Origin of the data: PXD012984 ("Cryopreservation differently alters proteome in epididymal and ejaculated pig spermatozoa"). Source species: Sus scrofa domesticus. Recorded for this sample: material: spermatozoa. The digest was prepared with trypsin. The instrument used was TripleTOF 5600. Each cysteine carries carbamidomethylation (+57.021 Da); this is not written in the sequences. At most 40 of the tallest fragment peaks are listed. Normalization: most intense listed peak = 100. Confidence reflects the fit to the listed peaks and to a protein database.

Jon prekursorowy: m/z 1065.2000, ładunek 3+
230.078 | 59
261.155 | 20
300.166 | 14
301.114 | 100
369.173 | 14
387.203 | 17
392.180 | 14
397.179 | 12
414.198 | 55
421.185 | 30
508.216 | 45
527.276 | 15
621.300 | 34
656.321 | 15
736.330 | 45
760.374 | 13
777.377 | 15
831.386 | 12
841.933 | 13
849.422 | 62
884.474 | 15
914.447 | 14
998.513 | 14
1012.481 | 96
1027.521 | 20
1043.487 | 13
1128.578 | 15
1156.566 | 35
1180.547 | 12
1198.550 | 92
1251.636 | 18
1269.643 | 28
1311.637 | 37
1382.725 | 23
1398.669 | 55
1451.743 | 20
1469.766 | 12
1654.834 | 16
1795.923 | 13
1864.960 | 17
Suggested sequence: DNALIELHKDSFEGLLSLWYLDLSCNK - 99%
PTMs: only the fixed ones; Cleavages seen: 16 of 26; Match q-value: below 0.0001; Order taken from the database: D1-N2, L7-L15, N26-K27
Annotation: y(2) +NK (261.16), y(3) +C (421.19), y(4) +S (508.22), y(5) +L (621.30), y(6) +D (736.33), y(7) +L (849.42), y(8) +Y (1012.48), y(9) +W (1198.55), y(10) +L (1311.64), y(11) +S (1398.67), y(21)++ (1269.64), b(2) +DN (230.08), b(3) +A (301.11), b(4) +L (414.20), b(5) +I (527.28), b(6) +E (656.32), b(15)++ (841.93), b(16) +L (1795.92), b(18)++ +SL (998.51), y(9)-H2O (1180.55), b(4)-NH3 (397.18), b(17)-H2O (1864.96), int(SLW) (387.20), int(YLD) (392.18)